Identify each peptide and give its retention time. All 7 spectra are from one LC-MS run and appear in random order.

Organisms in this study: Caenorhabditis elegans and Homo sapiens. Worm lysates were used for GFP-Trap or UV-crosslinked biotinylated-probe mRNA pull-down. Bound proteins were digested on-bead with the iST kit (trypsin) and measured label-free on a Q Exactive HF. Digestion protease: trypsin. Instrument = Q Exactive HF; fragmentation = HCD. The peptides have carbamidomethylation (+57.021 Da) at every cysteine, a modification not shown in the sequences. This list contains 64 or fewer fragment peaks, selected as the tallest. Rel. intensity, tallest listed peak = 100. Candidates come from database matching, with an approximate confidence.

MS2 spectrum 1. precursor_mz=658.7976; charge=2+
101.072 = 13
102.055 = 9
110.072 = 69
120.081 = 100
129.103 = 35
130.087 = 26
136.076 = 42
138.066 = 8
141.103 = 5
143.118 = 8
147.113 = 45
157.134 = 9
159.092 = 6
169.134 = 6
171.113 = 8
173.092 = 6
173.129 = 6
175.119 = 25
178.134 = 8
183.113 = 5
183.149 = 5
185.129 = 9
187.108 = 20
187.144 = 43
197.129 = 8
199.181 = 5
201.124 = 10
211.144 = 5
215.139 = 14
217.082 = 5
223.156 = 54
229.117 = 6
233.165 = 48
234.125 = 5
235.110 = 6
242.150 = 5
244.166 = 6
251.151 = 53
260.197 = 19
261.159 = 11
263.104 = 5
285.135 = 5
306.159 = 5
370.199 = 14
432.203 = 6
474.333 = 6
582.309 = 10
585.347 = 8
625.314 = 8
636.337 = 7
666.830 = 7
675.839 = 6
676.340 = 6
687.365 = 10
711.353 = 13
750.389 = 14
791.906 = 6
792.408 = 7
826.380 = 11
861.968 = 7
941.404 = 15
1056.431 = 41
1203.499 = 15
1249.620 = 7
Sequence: LFDDDEYLMR 99%
Fragment annotation: [(120.081, "imm(F)"), (233.165, "a2"), (136.076, "imm(Y)"), (1056.431, "y8"), (175.119, "y1"), (1203.499, "y9"), (941.404, "y7"), (711.353, "y5"), (826.380, "y6"), (261.159, "b2"), (582.309, "y4"), (102.055, "imm(E)"), (306.159, "y2")]
RT: 114.2 min

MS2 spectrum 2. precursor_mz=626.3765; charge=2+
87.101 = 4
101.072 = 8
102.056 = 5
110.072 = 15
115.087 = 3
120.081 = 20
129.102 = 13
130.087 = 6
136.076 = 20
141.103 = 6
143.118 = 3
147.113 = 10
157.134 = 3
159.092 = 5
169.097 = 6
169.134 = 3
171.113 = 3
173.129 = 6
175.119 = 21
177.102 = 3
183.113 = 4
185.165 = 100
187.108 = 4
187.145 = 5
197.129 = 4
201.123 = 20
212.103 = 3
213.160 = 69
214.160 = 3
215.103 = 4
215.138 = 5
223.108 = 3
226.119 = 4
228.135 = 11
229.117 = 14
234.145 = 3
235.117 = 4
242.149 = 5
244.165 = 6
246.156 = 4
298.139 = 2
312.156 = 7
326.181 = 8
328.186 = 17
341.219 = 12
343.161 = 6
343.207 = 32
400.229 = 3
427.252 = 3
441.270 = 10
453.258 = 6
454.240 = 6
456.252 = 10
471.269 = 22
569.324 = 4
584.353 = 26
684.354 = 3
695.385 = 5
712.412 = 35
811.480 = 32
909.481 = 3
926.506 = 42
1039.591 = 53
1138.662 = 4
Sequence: LVLDVQIQPAR 99%
Fragment annotation: [(185.165, "a2"), (213.160, "b2"), (1039.591, "y9"), (926.506, "y8"), (712.412, "y6"), (343.207, "y3"), (811.480, "y7"), (584.353, "y5"), (471.269, "y4"), (175.119, "y1"), (201.123, "internal LD-CO"), (328.186, "internal VLD"), (229.117, "internal LD"), (341.219, "internal VQI"), (228.135, "internal VQ"), (441.270, "b4"), (326.181, "y3-NH3"), (101.072, "imm(Q)"), (343.161, "internal DVQ"), (454.240, "y4-NH3"), (169.097, "internal PA"), (453.258, "y4-H2O"), (141.103, "internal PA-CO"), (242.149, "internal QI"), (695.385, "y6-NH3"), (246.156, "y2"), (187.108, "internal DV-CO"), (1138.662, "y10"), (215.103, "internal DV"), (226.119, "internal QP"), (909.481, "y8-NH3"), (427.252, "internal VLDV")]
RT: 113.5 min

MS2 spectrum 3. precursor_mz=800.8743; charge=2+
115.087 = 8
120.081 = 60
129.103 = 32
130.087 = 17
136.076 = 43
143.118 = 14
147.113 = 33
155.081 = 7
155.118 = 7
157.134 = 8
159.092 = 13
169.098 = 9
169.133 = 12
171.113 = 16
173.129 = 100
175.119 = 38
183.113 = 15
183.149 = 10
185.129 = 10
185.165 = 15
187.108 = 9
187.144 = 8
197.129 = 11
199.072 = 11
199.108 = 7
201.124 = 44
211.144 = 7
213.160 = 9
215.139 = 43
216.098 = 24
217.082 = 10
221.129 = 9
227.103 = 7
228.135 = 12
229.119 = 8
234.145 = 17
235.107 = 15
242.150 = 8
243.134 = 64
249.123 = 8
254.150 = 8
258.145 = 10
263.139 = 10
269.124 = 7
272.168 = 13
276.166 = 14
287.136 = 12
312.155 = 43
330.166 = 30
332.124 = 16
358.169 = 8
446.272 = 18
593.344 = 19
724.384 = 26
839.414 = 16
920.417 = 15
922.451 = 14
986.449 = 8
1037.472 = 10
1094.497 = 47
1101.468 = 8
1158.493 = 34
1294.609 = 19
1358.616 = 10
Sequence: IESIGDM[Oxidation]DMFGLTR 99%
Fragment annotation: [(243.134, "b2"), (120.081, "imm(F)"), (1094.497, "y10-CH4SO"), (215.139, "a2"), (312.155, "b3-H2O"), (175.119, "y1"), (1158.493, "y10"), (330.166, "b3"), (724.384, "y6"), (593.344, "y5"), (1294.609, "y12-CH4SO"), (446.272, "y4"), (839.414, "y7"), (276.166, "y2"), (922.451, "y8-CH4SO"), (1037.472, "y9-CH4SO"), (258.145, "internal SIG"), (1358.616, "y12"), (986.449, "y8"), (1101.468, "y9")]
RT: 126.6 min

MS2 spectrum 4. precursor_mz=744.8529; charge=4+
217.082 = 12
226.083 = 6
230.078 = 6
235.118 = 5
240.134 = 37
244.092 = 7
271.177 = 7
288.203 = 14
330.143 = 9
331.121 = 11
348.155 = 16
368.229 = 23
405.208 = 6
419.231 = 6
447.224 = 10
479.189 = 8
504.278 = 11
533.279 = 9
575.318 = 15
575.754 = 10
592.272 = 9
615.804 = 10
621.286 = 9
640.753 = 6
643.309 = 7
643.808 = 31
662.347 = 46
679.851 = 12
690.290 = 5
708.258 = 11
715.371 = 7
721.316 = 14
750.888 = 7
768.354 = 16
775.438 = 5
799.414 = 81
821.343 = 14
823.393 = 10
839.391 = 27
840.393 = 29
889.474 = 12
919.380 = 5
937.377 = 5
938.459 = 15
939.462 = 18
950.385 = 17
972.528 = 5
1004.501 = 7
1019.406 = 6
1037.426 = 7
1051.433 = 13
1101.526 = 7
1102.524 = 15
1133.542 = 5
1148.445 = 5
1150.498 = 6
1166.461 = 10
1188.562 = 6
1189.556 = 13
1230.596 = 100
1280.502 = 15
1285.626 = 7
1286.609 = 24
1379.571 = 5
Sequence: NDPHDEIESENVPAAKPEDNISASELR 99%
Fragment annotation: [(1230.596, "y11"), (799.414, "y15^2"), (662.347, "y6"), (240.134, "internal PAA"), (368.229, "internal PAAK"), (950.385, "b8"), (1280.502, "b11"), (575.318, "y5"), (721.316, "internal PHDEIE"), (288.203, "y2"), (821.343, "b7"), (889.474, "y8"), (679.851, "y12^2"), (217.082, "internal ES"), (504.278, "y4"), (708.258, "b6"), (1166.461, "b10"), (615.804, "y11^2"), (533.279, "y15^3"), (592.272, "internal PHDEI"), (479.189, "internal PHDE"), (271.177, "y2-NH3"), (750.888, "y14^2"), (715.371, "y13^2"), (1004.501, "y9"), (1037.426, "b9"), (244.092, "internal EN"), (640.753, "b11^2"), (226.083, "internal EN-H2O"), (230.078, "b2"), (1019.406, "b9-H2O"), (235.118, "internal PH"), (1379.571, "b12"), (690.290, "b12^2"), (1148.445, "b10-H2O"), (775.438, "y7"), (1133.542, "y10")]
RT: 87.1 min

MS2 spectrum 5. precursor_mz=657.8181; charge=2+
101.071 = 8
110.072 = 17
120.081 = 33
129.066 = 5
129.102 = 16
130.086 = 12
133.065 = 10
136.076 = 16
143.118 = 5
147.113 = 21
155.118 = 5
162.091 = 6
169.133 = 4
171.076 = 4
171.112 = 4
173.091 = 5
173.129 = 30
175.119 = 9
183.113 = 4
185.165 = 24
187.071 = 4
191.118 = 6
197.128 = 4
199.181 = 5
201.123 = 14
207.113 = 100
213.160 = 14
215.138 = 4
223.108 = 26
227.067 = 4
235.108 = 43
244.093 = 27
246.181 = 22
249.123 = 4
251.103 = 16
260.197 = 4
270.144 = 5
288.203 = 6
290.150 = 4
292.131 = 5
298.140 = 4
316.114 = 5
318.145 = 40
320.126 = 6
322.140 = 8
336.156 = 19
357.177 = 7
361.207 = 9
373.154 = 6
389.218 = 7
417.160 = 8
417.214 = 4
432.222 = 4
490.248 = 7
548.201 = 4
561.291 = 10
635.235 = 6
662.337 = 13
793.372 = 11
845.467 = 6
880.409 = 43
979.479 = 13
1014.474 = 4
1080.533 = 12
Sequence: SFTVSMTAEDVK 99%
Fragment annotation: [(207.113, "a2"), (235.108, "b2"), (880.409, "y8"), (318.145, "b3-H2O"), (120.081, "imm(F)"), (173.129, "internal TV-CO"), (246.181, "y2"), (147.113, "y1"), (336.156, "b3"), (129.102, "y1-H2O"), (201.123, "internal TV"), (979.479, "y9"), (662.337, "y6"), (1080.533, "y10"), (130.086, "y1-NH3"), (793.372, "y7"), (561.291, "y5"), (361.207, "y3"), (417.160, "internal TAED"), (490.248, "y4"), (320.126, "internal SMT"), (173.091, "internal TA"), (316.114, "internal AED"), (249.123, "internal FT"), (417.214, "b4-H2O"), (183.113, "internal TV-H2O")]
RT: 89.0 min

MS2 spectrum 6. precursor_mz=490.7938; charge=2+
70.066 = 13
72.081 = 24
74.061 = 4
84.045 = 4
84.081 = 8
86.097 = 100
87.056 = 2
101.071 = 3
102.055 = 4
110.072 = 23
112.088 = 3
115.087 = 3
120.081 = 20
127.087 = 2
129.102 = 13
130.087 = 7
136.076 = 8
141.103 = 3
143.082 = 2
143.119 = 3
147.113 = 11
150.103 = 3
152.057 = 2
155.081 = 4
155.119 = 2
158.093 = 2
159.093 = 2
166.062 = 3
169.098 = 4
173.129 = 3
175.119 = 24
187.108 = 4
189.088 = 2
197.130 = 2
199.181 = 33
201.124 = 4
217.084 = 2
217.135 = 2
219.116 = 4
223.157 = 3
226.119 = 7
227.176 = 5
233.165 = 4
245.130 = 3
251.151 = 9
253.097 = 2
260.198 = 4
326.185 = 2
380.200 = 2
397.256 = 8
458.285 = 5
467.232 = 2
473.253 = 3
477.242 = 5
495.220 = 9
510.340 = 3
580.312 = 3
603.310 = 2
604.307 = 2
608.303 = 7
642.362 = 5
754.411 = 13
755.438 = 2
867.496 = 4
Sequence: IIDEIHLK 99%
Fragment annotation: [(86.097, "imm(L/I)"), (199.181, "a2"), (110.072, "imm(H)"), (754.411, "y6"), (129.102, "y1-H2O"), (147.113, "y1"), (495.220, "internal DEIH"), (251.151, "internal IH"), (84.081, "imm(K-NH3)"), (397.256, "y3"), (130.087, "y1-NH3"), (227.176, "b2"), (867.496, "y7"), (260.198, "y2"), (102.055, "imm(E)"), (84.045, "imm(E-H2O)"), (223.157, "internal IH-CO"), (510.340, "y4")]
RT: 68.0 min

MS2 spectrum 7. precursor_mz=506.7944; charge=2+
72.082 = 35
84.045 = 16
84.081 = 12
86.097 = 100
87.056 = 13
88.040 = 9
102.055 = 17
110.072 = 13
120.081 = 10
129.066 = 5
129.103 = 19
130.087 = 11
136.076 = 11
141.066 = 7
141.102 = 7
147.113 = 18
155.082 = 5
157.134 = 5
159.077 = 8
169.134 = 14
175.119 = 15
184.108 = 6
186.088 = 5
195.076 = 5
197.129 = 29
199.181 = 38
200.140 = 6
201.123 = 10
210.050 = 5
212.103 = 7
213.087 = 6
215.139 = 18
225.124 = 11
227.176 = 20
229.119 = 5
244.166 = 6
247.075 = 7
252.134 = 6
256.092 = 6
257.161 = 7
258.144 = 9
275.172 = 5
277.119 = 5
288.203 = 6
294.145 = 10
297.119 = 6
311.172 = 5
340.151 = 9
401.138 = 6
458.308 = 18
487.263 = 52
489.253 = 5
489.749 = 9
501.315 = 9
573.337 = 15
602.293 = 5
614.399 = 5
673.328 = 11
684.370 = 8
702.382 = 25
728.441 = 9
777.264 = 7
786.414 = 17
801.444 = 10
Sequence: LLLADPNTR 98%
Fragment annotation: [(86.097, "imm(L/I)"), (487.263, "y4"), (199.181, "a2"), (227.176, "b2"), (786.414, "y7"), (175.119, "y1"), (87.056, "imm(N)"), (673.328, "y6"), (88.040, "imm(D)"), (602.293, "y5")]
Probable second peptide in the scan: NPVEDGILR (2+, m/z 506.78): b2 212.103, y2 288.203, b3 311.172, y4 458.308, y5 573.337, y6 702.382, y7 801.444
RT: 71.1 min